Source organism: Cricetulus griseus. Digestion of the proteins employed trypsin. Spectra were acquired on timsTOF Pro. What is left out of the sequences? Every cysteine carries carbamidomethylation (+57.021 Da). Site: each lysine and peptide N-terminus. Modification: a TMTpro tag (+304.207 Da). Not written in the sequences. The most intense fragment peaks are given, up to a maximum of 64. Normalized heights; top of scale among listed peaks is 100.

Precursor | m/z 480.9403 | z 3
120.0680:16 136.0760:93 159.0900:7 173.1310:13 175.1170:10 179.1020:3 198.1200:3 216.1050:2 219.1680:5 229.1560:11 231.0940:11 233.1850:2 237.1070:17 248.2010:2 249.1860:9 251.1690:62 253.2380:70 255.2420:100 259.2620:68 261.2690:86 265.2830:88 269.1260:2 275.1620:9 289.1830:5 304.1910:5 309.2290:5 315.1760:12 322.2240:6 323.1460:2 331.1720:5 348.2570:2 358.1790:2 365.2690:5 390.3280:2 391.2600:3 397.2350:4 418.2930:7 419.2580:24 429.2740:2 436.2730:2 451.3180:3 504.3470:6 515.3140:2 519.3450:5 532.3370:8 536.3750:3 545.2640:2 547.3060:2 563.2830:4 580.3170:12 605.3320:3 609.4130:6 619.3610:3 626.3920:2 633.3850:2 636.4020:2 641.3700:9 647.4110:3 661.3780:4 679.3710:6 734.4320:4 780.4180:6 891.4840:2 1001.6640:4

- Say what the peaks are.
  175.1170 y1 +R | 679.3710 y5 | 780.4180 y6 +T | 419.2580 b1 +N | 532.3370 b2 +L | 661.3780 b3 +E | 563.2830 y4-17 | 515.3140 b2-17 | 391.2600 a1 | 504.3470 a2 | 633.3850 a3 | 136.0760 Imm-Y

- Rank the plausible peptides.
  NLETVYLER (prob. 98%)

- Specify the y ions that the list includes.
  y1, y5 and y6.

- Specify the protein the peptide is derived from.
  Protein phosphatase 1 regulatory subunit 7 (Ppp1r7, A0A8C2LDW2), residues 323 to 331 (shared; other genes: 1).

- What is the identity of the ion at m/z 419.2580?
  It is b1 at m/z 419.2580: the first residue (N), charge 1+.